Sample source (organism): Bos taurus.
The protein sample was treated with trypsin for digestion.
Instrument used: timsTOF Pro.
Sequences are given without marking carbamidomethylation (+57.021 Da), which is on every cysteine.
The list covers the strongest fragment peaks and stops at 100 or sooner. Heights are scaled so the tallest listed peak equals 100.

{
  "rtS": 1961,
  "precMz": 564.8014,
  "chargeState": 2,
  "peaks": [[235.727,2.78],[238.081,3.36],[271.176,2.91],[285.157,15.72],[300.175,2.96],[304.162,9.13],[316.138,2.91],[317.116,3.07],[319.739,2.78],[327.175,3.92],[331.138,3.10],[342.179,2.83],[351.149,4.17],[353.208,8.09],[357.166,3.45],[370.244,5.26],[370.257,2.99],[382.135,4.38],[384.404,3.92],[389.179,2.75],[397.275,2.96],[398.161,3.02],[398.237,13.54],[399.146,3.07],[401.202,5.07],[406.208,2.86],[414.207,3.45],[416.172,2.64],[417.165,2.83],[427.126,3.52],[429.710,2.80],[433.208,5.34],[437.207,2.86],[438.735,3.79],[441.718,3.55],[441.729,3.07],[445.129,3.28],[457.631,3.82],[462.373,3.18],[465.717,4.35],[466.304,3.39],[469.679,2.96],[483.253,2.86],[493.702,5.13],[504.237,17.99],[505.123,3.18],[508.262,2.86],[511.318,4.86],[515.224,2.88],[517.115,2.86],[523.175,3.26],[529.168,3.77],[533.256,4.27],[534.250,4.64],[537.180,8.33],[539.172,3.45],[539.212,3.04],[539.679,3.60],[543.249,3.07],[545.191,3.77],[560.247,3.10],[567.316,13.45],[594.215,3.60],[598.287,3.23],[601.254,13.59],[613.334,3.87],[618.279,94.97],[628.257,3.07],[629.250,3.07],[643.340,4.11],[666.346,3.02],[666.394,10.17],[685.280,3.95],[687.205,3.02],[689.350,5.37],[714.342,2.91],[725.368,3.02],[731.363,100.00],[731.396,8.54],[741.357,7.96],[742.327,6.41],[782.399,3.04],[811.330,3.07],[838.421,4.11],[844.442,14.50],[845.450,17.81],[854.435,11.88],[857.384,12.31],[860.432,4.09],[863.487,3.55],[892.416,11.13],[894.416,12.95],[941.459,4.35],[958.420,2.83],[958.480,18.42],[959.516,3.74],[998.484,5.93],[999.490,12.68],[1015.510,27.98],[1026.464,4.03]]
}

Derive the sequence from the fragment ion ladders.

The precursor's neutral mass is 1127.588 Da, given m/z 564.8014 and charge 2+.

y ions: C-terminus first, starting mass water plus a proton (19.018):
y2 304.162: +285.144 = a mass that would fit E + R, or V + W
y3 433.208: +129.046 = E
y4 504.237: +71.029 = A
y5 618.279: +114.042 = N
y6 731.363: +113.084 = L/I
y7 844.442: +113.079 = L/I
y8 958.480: +114.038 = N
y9 1015.510: +57.030 = G
Step from the final y ion to the whole peptide (MH+): 113.09 = L/I

b series from the N-terminal end, starting value H+ (1.007):
b 285.157: +284.150 = a mass that would fit Q + R
b 398.237: +113.080 = L/I
b 511.318: +113.081 = L/I

Result: LGNLLNAE[gap 285.144], incomplete where a mass is shown. Read L as L or I.

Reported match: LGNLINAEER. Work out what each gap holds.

285.144 Da is ER, whose residues add up to 285.144.
Total: 1127.593 Da calculated, 1127.588 Da from the precursor.

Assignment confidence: high
Ions assigned: 285.16: b3, 304.16: y2, 370.24: a4, 398.24: b4, 414.21: y7-NH3 2+, 416.17: y3-NH3, 433.21: y3, 504.24: y4, 508.26: y9 2+, 511.32: b5, 601.25: y5-NH3, 618.28: y5, 714.34: y6-NH3, 731.36: y6, 844.44: y7, 941.46: y8-NH3, 958.48: y8, 998.48: y9-NH3, 1015.51: y9